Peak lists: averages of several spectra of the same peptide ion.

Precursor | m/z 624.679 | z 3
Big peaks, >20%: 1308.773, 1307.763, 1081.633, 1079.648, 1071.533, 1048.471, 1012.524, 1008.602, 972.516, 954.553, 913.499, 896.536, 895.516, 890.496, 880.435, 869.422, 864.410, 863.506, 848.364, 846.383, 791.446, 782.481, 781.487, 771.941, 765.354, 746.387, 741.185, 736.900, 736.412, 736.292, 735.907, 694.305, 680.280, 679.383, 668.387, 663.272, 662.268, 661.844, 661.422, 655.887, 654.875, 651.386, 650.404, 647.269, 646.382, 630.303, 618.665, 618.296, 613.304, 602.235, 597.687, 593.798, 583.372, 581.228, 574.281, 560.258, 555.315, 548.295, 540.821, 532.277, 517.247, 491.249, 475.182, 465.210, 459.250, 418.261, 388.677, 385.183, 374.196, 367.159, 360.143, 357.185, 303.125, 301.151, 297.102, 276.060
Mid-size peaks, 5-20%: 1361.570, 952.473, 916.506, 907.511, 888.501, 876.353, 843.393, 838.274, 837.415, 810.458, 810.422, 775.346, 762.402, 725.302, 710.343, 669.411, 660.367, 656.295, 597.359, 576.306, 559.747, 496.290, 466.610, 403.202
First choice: QSSVYDIALNIIHTAVK [99%]
Modified residues: none; Molecular formula: C84H138N22O26; Monoisotopic mass: 1871.0153 Da; Order not fixed by the main ion series: Q1-S3, T14-K17
What each peak is: 418.261 y4+ | 555.315 y5+ | 668.387 y6+ | 781.487 y7+ | 895.516 y8+ | 1008.602 y9+ | 1079.648 y10+ | 1307.763 y12+ | 735.907 y13++ | 303.125 b3+ | 680.280 b6+ | 864.410 b8+ | 650.404 y6-H2O+ | 651.386 y6-NH3+ | 496.290 y9-NH3++ | 662.268 b6-H2O+ | 663.272 b6-NH3+ | 775.346 b7-H2O+ | 846.383 b8-H2O+ | 618.665 p-H2O+++ | 491.249 internal VYDI | 736.412 y13++ isotope

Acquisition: This one is from Zea mays. Peptides were fragmented with CID.